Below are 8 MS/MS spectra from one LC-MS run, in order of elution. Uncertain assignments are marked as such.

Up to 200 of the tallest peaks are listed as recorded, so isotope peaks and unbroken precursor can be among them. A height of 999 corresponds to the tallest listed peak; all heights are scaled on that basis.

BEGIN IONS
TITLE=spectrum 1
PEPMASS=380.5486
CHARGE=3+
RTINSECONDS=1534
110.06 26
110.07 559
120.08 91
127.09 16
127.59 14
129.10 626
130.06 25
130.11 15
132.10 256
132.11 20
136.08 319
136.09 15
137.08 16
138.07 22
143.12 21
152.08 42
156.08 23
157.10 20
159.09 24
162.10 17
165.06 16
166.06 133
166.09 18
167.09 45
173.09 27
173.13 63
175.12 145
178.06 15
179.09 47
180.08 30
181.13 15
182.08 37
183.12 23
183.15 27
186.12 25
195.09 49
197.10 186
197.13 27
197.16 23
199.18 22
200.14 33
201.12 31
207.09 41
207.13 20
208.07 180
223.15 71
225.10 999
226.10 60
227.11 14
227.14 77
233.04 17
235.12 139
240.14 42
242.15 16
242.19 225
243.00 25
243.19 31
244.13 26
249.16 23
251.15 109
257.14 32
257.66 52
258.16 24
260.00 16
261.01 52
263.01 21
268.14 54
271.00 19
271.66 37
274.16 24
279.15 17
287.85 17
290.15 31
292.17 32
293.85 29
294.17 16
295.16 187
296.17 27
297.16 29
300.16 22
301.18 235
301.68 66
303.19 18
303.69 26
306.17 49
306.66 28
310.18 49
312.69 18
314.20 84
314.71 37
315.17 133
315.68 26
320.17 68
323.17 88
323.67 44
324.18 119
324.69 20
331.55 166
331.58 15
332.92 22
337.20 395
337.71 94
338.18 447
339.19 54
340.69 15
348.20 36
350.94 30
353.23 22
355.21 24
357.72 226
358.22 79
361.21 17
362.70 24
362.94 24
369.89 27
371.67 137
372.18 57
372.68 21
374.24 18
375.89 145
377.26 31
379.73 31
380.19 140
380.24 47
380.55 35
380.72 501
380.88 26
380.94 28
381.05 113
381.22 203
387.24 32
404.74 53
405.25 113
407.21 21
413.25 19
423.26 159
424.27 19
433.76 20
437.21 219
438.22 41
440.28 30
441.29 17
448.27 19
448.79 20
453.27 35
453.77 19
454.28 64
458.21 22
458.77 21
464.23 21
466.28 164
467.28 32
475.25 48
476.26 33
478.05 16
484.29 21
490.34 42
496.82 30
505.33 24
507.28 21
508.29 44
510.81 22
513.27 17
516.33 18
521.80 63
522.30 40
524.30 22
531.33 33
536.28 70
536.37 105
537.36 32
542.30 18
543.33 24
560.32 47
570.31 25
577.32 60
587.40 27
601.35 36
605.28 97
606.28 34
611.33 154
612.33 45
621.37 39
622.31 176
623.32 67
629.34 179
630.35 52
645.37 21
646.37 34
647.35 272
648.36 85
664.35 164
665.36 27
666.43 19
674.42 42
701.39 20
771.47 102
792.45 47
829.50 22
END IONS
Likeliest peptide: PHLQKVFDR
Assignment confidence: high, 95%
What each peak is: 110.07 -> immonium H, 120.08 -> immonium F, 175.12 -> y1, 207.13 -> a2, 235.12 -> b2, 290.15 -> y2, 294.17 -> b5-NH3++, 324.18 -> y5-NH3++, 348.20 -> b3, 380.55 -> parent+++, 437.21 -> y3, 438.22 -> y3 M+1, 453.27 -> y7++, 453.77 -> y7++ M+1, 476.26 -> b4, 513.27 -> y8-NH3++, 521.80 -> y8++, 522.30 -> y8++ M+1, 536.28 -> y4, 646.37 -> y5-H2O, 647.35 -> y5-NH3, 648.36 -> y5-NH3 M+1, 792.45 -> y6

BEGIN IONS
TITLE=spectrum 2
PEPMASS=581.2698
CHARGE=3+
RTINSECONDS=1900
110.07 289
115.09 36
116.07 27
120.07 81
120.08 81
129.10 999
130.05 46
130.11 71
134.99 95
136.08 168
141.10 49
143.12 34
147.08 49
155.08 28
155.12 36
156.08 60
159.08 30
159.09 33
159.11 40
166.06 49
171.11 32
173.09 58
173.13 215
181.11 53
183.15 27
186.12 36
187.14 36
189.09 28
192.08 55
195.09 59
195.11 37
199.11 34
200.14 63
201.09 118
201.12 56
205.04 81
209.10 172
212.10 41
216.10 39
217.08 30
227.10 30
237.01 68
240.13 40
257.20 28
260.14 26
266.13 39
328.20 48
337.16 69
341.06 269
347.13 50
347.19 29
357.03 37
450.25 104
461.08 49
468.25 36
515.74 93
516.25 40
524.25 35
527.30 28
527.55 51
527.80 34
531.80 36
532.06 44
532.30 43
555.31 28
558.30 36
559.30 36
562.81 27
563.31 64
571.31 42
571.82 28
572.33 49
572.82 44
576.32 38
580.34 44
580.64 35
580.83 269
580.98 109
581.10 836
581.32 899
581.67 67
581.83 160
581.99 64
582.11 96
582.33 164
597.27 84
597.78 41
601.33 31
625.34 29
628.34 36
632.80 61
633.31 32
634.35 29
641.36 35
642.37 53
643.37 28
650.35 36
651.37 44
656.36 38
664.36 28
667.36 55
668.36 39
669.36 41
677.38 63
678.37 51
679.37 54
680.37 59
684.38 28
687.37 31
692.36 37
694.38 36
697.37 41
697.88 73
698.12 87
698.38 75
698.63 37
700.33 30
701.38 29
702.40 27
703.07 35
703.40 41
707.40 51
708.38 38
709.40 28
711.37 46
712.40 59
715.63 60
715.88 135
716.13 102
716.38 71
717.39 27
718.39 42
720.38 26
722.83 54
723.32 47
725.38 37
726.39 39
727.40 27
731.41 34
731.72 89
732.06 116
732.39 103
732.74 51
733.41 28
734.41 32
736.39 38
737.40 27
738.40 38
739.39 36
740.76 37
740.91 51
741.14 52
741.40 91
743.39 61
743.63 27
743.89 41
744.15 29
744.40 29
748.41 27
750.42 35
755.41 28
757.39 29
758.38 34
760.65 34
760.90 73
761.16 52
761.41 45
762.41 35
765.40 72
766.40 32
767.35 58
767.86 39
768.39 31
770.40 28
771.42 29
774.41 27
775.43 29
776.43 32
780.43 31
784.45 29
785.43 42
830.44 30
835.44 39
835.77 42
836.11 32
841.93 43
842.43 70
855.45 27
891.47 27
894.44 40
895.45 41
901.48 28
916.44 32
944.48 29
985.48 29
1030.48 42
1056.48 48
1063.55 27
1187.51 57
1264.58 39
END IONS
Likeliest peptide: AHSERTSFNYAMKEA
Assignment confidence: moderate, 65%
What each peak is: 110.07 -> immonium H, 120.08 -> immonium F, 136.08 -> immonium Y, 181.11 -> a2, 201.09 -> y2-H2O, 209.10 -> b2, 347.19 -> y3, 515.74 -> b9++, 597.27 -> b10++, 632.80 -> b11++, 767.35 -> y13++, 767.86 -> y13++ M+1, 916.44 -> b8, 1030.48 -> b9, 1264.58 -> b11

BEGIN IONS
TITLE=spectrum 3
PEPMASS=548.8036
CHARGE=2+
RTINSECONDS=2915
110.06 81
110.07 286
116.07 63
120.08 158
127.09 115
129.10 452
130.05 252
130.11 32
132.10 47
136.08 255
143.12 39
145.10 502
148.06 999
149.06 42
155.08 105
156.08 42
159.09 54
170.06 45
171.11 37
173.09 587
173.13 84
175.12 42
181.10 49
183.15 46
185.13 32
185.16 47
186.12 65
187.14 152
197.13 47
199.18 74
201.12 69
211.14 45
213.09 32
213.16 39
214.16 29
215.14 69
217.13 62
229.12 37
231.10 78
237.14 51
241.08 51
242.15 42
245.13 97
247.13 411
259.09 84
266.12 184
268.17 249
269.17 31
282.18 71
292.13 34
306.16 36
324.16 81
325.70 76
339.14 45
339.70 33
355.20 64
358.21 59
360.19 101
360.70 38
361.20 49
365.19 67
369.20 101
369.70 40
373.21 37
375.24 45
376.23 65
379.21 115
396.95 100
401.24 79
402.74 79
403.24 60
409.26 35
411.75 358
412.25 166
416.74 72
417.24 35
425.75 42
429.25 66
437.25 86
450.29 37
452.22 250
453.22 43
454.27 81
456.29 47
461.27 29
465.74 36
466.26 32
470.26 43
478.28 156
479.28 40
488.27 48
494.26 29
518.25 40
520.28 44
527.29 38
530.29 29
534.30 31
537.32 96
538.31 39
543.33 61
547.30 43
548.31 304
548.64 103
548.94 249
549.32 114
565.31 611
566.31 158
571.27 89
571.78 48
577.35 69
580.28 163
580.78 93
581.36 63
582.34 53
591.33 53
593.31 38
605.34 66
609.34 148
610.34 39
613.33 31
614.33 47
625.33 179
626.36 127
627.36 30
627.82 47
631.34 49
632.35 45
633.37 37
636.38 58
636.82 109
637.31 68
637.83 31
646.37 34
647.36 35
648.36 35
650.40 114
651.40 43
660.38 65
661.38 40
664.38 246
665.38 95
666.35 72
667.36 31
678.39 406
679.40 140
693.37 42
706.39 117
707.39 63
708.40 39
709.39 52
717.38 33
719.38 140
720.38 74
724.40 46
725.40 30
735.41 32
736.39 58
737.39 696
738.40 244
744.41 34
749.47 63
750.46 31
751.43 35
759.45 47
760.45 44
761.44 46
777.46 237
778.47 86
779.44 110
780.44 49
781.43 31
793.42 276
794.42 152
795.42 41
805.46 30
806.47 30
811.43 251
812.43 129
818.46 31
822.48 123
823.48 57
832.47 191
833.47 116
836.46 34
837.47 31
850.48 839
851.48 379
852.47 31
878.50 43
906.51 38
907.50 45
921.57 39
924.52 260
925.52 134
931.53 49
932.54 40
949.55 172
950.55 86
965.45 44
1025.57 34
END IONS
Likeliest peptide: ATLSVHQLVE
Assignment confidence: very high, 99%
What each peak is: 110.07 -> immonium H, 130.05 -> y1-H2O, 145.10 -> a2, 148.06 -> y1, 149.06 -> y1 M+1, 155.08 -> b2-H2O, 173.09 -> b2, 173.13 -> int LS-CO, 185.16 -> int LV-CO, 187.14 -> int TL-CO, 197.13 -> int TL-H2O, 201.12 -> int LS, 213.16 -> int LV, 214.16 -> int QL-CO, 215.14 -> int TL, 229.12 -> y2-H2O, 237.14 -> int VH, 242.15 -> int QL, 247.13 -> y2, 266.12 -> int HQ, 268.17 -> b3-H2O, 269.17 -> b3-H2O M+1, 306.16 -> int SVH-H2O, 324.16 -> int SVH, 355.20 -> b4-H2O, 360.19 -> b7-H2O++, 360.70 -> b7-H2O++ M+1, 365.19 -> int VHQ, 369.20 -> b7++, 369.70 -> b7++ M+1, 373.21 -> b4, 379.21 -> int HQL, 416.74 -> b8-H2O++, 417.24 -> b8-H2O++ M+1, 425.75 -> b8++, 437.25 -> int LSVH, 452.22 -> int SVHQ, 470.26 -> y4-H2O, 478.28 -> int VHQL, 479.28 -> int VHQL M+1, 488.27 -> y4, 591.33 -> b6-H2O, 609.34 -> b6, 610.34 -> b6 M+1, 625.33 -> y5, 706.39 -> y6-H2O, 707.39 -> y6-H2O M+1, 708.40 -> y6-H2O M+2, 719.38 -> b7-H2O, 720.38 -> b7-H2O M+1, 724.40 -> y6, 725.40 -> y6 M+1, 737.39 -> b7, 738.40 -> b7 M+1, 793.42 -> y7-H2O, 794.42 -> y7-H2O M+1, 811.43 -> y7, 812.43 -> y7 M+1, 822.48 -> a8, 823.48 -> a8 M+1, 832.47 -> b8-H2O, 833.47 -> b8-H2O M+1, 850.48 -> b8, 851.48 -> b8 M+1, 906.51 -> y8-H2O, 907.50 -> y8-NH3, 924.52 -> y8, 925.52 -> y8 M+1, 931.53 -> b9-H2O, 932.54 -> b9-H2O M+1, 949.55 -> b9, 950.55 -> b9 M+1, 1025.57 -> y9

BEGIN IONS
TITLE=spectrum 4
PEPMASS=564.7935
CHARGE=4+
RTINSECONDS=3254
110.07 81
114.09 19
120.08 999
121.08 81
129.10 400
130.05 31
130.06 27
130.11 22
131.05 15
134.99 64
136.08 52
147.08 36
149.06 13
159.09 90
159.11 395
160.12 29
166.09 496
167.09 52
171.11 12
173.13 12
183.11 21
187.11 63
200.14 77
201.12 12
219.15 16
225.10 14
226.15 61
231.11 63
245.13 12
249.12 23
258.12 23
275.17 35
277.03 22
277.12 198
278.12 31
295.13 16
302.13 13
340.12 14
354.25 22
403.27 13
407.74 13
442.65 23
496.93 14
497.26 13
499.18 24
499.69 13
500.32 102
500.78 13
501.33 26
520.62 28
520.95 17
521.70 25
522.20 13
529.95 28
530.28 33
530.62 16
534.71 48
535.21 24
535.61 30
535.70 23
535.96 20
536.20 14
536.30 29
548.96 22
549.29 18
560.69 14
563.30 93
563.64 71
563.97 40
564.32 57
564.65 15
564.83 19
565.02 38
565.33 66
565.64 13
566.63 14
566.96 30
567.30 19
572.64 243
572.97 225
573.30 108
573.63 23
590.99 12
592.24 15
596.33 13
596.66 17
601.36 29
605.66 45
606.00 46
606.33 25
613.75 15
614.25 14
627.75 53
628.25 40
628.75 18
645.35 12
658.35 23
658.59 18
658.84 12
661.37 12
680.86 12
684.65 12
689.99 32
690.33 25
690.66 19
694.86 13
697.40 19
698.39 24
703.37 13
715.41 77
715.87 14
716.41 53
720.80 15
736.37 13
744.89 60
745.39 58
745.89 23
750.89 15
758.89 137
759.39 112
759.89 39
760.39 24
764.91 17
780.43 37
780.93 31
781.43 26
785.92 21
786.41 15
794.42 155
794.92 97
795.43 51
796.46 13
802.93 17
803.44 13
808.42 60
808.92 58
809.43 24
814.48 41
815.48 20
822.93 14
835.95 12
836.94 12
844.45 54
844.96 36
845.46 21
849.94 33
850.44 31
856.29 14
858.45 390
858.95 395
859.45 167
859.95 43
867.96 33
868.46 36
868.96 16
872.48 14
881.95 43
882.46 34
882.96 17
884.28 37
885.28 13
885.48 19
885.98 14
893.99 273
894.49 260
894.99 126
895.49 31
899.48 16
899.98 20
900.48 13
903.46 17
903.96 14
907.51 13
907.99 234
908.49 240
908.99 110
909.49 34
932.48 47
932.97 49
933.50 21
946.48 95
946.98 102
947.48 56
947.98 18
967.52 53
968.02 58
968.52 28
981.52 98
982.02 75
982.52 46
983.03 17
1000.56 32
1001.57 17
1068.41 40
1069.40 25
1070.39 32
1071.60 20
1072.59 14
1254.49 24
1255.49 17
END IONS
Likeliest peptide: AKSYNEQRIRQNVQVFEF
Assignment confidence: high, 90%
What each peak is: 120.08 -> immonium F, 121.08 -> immonium F M+1, 136.08 -> immonium Y, 166.09 -> y1, 167.09 -> y1 M+1, 183.11 -> b2-NH3, 200.14 -> b2, 277.12 -> y2-H2O, 278.12 -> y2-H2O M+1, 295.13 -> y2, 496.93 -> b12+++, 497.26 -> b12+++ M+1, 529.95 -> b13+++, 530.28 -> b13+++ M+1, 530.62 -> b13+++ M+2, 572.64 -> b14+++, 572.97 -> b14+++ M+1, 573.30 -> b14+++ M+2, 573.63 -> b14+++ M+3, 605.66 -> b15+++, 606.00 -> b15+++ M+1, 606.33 -> b15+++ M+2, 736.37 -> b12-NH3++, 744.89 -> b12++, 745.39 -> b12++ M+1, 745.89 -> b12++ M+2, 794.42 -> b13++, 794.92 -> b13++ M+1, 795.43 -> b13++ M+2, 849.94 -> b14-NH3++, 850.44 -> b14-NH3++ M+1, 858.45 -> b14++, 858.95 -> b14++ M+1, 859.45 -> b14++ M+2, 859.95 -> b14++ M+3, 899.48 -> b15-NH3++, 899.98 -> b15-NH3++ M+1, 900.48 -> b15-NH3++ M+2, 907.99 -> b15++, 908.49 -> b15++ M+1, 908.99 -> b15++ M+2, 909.49 -> b15++ M+3, 981.52 -> b16++, 982.02 -> b16++ M+1, 982.52 -> b16++ M+2, 983.03 -> b16++ M+3

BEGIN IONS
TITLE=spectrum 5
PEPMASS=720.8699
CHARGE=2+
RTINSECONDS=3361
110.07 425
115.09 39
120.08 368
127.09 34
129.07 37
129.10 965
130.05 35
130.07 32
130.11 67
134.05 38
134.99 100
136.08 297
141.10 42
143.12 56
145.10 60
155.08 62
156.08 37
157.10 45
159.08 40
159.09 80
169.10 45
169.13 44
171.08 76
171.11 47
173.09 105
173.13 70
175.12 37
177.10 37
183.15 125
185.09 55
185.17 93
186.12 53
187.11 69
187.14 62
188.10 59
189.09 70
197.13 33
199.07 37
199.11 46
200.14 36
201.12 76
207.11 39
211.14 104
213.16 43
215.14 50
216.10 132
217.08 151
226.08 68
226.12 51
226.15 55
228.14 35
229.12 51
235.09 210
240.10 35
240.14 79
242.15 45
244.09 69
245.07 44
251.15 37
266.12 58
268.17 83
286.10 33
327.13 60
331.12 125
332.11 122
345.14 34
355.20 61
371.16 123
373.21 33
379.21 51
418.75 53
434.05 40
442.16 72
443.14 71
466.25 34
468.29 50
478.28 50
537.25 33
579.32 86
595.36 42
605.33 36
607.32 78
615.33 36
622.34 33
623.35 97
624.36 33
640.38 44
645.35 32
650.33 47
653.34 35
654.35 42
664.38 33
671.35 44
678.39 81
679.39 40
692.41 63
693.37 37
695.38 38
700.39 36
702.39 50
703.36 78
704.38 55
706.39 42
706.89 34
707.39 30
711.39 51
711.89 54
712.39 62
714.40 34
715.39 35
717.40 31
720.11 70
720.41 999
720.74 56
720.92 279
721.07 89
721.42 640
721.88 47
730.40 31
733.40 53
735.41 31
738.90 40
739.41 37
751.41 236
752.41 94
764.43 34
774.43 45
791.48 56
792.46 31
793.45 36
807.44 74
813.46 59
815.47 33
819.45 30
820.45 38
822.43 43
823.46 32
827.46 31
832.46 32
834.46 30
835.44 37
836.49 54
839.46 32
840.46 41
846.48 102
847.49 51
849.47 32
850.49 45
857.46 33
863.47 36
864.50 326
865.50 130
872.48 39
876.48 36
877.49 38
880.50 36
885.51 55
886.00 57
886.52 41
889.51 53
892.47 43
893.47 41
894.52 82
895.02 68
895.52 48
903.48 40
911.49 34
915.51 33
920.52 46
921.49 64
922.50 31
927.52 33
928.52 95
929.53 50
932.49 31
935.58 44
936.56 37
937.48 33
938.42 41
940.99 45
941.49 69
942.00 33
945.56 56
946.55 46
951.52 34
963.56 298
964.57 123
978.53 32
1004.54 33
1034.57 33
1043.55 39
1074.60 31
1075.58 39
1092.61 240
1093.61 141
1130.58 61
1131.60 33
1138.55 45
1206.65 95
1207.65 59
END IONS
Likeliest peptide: ATLSIHQLVENTD
Assignment confidence: very high, 99%
What each peak is: 110.07 -> immonium H, 134.05 -> y1, 145.10 -> a2, 155.08 -> b2-H2O, 173.09 -> b2, 217.08 -> y2-H2O, 235.09 -> y2, 268.17 -> b3-H2O, 327.13 -> int ENT-H2O, 331.12 -> y3-H2O, 332.11 -> y3-NH3, 345.14 -> int ENT, 355.20 -> b4-H2O, 373.21 -> b4, 379.21 -> int IHQ, 468.29 -> b5-H2O, 595.36 -> a6, 623.35 -> b6, 624.36 -> b6 M+1, 645.35 -> b12-H2O++, 654.35 -> b12++, 733.40 -> b7-H2O, 751.41 -> b7, 752.41 -> b7 M+1, 846.48 -> b8-H2O, 847.49 -> b8-H2O M+1, 864.50 -> b8, 865.50 -> b8 M+1, 938.42 -> y8-NH3, 945.56 -> b9-H2O, 946.55 -> b9-NH3, 963.56 -> b9, 964.57 -> b9 M+1, 1074.60 -> b10-H2O, 1075.58 -> b10-NH3, 1092.61 -> b10, 1093.61 -> b10 M+1, 1206.65 -> b11, 1207.65 -> b11 M+1

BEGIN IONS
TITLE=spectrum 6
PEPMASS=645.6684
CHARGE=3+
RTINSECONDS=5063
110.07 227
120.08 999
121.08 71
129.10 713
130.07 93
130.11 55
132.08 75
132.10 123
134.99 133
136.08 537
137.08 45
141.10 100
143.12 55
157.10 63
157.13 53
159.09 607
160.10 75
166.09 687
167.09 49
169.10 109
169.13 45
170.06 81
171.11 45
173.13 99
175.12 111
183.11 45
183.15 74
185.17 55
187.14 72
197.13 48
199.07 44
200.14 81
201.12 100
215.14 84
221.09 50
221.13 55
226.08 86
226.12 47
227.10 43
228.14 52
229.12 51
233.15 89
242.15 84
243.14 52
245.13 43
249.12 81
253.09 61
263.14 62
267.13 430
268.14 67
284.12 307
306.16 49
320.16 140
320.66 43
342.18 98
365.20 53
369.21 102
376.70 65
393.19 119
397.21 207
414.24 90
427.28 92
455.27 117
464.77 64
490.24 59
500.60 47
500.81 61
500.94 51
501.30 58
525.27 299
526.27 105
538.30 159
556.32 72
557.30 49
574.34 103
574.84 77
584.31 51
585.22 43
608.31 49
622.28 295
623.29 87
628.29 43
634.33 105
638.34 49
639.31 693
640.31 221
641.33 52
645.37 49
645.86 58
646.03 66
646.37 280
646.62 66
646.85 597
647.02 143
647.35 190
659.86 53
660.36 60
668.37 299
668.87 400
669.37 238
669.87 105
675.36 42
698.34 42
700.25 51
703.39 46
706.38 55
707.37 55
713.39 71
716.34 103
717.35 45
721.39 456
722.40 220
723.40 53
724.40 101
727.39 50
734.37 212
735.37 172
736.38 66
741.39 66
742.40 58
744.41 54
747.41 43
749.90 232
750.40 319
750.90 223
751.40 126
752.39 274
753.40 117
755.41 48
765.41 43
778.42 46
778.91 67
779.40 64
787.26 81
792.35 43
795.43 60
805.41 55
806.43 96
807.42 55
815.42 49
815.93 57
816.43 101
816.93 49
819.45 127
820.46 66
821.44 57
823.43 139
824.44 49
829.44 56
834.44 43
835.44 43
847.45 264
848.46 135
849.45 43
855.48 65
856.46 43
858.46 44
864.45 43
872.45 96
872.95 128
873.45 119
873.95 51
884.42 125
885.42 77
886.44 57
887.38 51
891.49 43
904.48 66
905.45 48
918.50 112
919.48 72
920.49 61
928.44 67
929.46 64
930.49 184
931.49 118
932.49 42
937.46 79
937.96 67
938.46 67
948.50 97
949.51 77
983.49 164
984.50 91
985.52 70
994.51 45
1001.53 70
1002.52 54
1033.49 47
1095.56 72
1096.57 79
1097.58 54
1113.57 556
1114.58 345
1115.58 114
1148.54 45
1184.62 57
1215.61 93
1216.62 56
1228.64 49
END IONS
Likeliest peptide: GLEPQPVGLIAVGAAGGGGGGSGG
Assignment confidence: low, 40%
Other candidates: AAVTVPEPPPEPESSITLT [very low, 10%]
The evidence is split between these peptides.
What each peak is (best match): 143.12 -> a2, 171.11 -> b2, 369.21 -> a4, 397.21 -> b4, 525.27 -> b5, 526.27 -> b5 M+1, 703.39 -> b7-H2O, 721.39 -> b7, 722.40 -> b7 M+1, 723.40 -> b7 M+2, 778.42 -> b8, 891.49 -> b9

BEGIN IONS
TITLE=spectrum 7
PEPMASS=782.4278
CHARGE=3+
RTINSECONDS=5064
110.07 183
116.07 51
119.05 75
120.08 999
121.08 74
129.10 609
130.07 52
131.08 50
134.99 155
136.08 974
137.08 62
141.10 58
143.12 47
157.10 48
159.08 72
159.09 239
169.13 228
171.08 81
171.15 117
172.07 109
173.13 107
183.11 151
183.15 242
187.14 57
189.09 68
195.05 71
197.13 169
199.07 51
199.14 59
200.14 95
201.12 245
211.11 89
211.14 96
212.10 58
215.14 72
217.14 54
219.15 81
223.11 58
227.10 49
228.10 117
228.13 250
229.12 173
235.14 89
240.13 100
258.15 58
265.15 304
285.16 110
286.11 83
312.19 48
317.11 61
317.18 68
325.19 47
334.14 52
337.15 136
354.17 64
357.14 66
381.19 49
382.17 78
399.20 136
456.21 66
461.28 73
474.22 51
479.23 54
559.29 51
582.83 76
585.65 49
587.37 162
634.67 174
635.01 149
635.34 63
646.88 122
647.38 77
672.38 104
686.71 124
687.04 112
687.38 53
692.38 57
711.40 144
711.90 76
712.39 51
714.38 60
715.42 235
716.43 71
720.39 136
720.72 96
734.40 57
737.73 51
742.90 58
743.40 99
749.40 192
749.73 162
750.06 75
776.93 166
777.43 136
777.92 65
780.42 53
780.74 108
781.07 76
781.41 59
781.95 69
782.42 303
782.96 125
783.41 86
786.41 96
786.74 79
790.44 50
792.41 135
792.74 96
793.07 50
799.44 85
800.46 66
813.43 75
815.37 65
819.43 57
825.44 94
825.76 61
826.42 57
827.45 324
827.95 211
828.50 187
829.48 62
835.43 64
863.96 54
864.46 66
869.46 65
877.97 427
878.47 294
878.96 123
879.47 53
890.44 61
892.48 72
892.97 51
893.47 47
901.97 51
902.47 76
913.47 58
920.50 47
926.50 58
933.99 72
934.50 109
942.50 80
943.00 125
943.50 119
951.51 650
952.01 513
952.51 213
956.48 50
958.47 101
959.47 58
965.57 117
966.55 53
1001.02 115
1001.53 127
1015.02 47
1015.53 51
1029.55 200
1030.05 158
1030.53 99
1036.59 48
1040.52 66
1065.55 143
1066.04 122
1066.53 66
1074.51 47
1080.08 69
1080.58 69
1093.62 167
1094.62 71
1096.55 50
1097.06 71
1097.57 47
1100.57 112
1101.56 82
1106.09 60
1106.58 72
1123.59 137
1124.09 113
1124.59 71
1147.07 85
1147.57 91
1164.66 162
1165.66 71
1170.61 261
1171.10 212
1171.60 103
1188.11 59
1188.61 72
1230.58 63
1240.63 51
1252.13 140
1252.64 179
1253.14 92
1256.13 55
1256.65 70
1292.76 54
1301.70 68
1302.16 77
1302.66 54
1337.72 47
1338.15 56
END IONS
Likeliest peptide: LMKDAIKPNLMQTLEGTPVFV
Assignment confidence: moderate, 75%
What each peak is: 120.08 -> immonium F, 121.08 -> immonium F M+1, 217.14 -> a2, 265.15 -> y2, 461.28 -> y4, 559.29 -> b5, 672.38 -> b6, 692.38 -> b12++, 734.40 -> b13-NH3++, 742.90 -> b13++, 743.40 -> b13++ M+1, 782.42 -> parent+++, 790.44 -> b14-H2O++, 799.44 -> b14++, 800.46 -> b7, 863.96 -> b15++, 864.46 -> b15++ M+1, 892.48 -> b16++, 892.97 -> b16++ M+1, 893.47 -> b16++ M+2, 920.50 -> y17-H2O++, 933.99 -> b17-H2O++, 934.50 -> b17-NH3++, 943.00 -> b17++, 943.50 -> b17++ M+1, 1106.09 -> b20-NH3++, 1106.58 -> b20-NH3++ M+1

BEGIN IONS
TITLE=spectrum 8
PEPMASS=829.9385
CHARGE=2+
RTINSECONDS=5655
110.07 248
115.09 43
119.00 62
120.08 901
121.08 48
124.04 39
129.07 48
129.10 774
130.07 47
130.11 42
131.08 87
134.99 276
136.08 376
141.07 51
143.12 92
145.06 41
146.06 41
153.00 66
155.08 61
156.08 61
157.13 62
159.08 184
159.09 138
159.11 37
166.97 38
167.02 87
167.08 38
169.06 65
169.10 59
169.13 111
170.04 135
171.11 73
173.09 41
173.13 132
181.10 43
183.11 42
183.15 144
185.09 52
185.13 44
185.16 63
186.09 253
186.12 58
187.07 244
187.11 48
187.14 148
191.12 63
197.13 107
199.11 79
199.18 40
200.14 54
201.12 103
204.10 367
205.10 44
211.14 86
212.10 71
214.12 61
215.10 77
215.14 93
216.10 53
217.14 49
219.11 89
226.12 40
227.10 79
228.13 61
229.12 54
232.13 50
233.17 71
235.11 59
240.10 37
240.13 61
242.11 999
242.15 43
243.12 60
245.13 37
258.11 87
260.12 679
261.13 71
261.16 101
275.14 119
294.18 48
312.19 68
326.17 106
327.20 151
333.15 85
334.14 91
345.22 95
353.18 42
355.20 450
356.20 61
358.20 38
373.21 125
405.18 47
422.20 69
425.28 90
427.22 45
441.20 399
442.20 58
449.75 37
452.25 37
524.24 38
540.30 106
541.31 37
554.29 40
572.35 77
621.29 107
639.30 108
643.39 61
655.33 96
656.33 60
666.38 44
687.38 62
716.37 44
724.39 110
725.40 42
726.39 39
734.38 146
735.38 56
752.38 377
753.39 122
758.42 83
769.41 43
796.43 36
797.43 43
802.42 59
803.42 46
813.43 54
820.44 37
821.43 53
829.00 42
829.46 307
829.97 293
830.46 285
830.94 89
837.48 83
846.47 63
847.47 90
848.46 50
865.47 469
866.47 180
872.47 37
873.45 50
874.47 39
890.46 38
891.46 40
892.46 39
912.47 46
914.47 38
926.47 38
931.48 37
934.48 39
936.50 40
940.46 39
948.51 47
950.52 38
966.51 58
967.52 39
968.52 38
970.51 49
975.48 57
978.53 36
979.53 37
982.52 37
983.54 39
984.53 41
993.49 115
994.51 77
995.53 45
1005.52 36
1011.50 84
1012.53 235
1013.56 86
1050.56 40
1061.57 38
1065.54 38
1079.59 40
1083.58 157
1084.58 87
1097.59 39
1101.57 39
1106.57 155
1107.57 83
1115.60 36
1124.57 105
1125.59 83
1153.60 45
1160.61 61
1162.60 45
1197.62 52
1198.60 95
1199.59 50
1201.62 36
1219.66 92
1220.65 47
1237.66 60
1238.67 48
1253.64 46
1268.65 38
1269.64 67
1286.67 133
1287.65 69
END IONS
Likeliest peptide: SATIPLDDPTLLFANA
Assignment confidence: very high, 99%
What each peak is: 120.08 -> immonium F, 121.08 -> immonium F M+1, 131.08 -> a2, 141.07 -> b2-H2O, 159.08 -> b2, 186.09 -> y2-H2O, 187.07 -> y2-NH3, 204.10 -> y2, 205.10 -> y2 M+1, 232.13 -> a3, 242.11 -> b3-H2O, 243.12 -> b3-H2O M+1, 258.11 -> y3-NH3, 260.12 -> b3, 261.13 -> b3 M+1, 275.14 -> y3, 294.18 -> int TIP-H2O, 312.19 -> int TIP, 326.17 -> int PLD, 333.15 -> int FAN, 345.22 -> a4, 355.20 -> b4-H2O, 373.21 -> b4, 405.18 -> y4-NH3, 422.20 -> y4, 425.28 -> int TIPL, 427.22 -> int DPTL, 441.20 -> int PLDD, 452.25 -> b5-H2O, 572.35 -> int PTLLF, 639.30 -> int PLDDPT, 643.39 -> int PTLLFA, 846.47 -> y8, 993.49 -> b10-H2O, 1011.50 -> b10, 1106.57 -> b11-H2O, 1107.57 -> b11-H2O M+1, 1219.66 -> b12-H2O, 1220.65 -> b12-H2O M+1, 1268.65 -> y12-H2O, 1269.64 -> y12-NH3, 1286.67 -> y12

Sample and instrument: Organisms in this study: Escherichia coli and Homo sapiens. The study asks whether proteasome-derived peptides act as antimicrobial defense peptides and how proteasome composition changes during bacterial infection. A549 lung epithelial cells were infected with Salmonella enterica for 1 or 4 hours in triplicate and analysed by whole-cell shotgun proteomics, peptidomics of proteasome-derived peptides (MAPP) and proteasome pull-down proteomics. The sample: strain: A549; material: cells. No enzymatic digestion preceded the measurement of these peptides. Precursors were fragmented using HCD; instrument: Orbitrap Exploris 480.